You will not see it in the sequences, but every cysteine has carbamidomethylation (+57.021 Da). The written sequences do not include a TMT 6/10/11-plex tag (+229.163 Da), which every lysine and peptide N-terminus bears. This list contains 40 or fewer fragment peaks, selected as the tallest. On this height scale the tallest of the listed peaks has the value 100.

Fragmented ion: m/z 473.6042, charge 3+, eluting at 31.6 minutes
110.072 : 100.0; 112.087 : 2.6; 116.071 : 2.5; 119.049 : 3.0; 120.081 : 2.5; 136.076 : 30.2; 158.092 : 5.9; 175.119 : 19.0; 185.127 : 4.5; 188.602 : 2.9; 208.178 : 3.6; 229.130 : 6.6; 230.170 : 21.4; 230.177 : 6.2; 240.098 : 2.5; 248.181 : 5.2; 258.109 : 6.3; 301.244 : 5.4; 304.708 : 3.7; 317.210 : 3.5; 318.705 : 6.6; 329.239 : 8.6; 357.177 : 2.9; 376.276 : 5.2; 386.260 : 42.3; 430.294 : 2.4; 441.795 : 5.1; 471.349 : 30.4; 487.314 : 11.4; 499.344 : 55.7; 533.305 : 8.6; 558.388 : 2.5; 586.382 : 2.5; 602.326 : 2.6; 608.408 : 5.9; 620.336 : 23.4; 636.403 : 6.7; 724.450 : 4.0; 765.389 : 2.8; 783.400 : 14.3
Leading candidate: VGLHYSSTVAR (prob. 99%)
Modified residues: only the fixed ones
Formula: C60[13C]4H104N17[15N]O18
Calculated monoisotopic mass: 1417.7881 Da
Intensity explained: 83%
Source protein: Protein FAM83F (FAM83F, Q8NEG4)
Stretches of unproven order: S7-A10
Matched peaks: 110.072 -> imm. H, 499.344 -> b3, 386.260 -> b2, 471.349 -> a3, 136.076 -> imm. Y, 620.336 -> y6, 230.170 -> tag ion, 175.119 -> y1, 783.400 -> y7, 533.305 -> y5, 329.239 -> b1, 636.403 -> b4, 229.130 -> y2-NH3, 318.705 -> b4++, 158.092 -> y1-NH3, 608.408 -> a4, 301.244 -> a1, 765.389 -> y7-H2O, 602.326 -> y6-H2O, 112.087 -> imm. R-NH3

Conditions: Biological source: Homo sapiens. Sample details: run type: fraction series; material: cells; fraction: 8. Enzyme used for proteolysis: trypsin. The peptide ions were fragmented by HCD; the mass spectrometer was Q Exactive HF.